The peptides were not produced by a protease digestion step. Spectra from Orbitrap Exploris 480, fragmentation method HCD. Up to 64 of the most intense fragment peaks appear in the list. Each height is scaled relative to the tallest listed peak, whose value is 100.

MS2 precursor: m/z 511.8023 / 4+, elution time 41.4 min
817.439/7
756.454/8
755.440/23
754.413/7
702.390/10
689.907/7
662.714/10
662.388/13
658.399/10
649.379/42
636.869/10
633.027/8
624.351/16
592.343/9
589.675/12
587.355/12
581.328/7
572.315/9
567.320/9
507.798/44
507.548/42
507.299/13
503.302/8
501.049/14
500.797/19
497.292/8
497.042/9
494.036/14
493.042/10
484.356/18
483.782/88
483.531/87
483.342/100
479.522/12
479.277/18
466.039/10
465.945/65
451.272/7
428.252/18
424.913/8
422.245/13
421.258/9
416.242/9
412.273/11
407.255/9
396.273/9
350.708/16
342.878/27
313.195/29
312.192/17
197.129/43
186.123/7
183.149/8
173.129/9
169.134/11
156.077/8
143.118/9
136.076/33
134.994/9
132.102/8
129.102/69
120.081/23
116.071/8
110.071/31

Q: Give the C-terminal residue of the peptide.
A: That is leucine or isoleucine (L/I).

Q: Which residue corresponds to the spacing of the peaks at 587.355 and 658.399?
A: The gap amounts to 71.044; the matching residue is alanine (A) at residue mass 71.037.

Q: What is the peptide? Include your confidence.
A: RIHLELRNRTPAAVREL - 99%

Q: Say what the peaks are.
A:
mz,ion
132.102,y1
587.355,y5
658.399,y6
755.440,y7
428.252,y11 3+
465.945,y12 3+
592.343,y15 3+
407.255,b3
649.379,b5
689.907,y12-NH3 2+
754.413,y13-NH3 2+
503.302,b4-NH3
451.272,b7-NH3 2+
507.798,b8-H2O 2+
636.869,b10-NH3 2+
507.299,prec-H2O 4+
507.548,prec-NH3 4+
624.351,internal PAAVRE
110.071,immonium H

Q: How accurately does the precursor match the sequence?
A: Computed m/z 511.8026, giving -0.6 ppm error.

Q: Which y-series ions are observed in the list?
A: y1, y5, y6, y7, y11, y12 and y15.

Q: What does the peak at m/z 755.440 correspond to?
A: Peak at m/z 755.440, assigned y7: the last 7 residues (PAAVREL), charge 1+.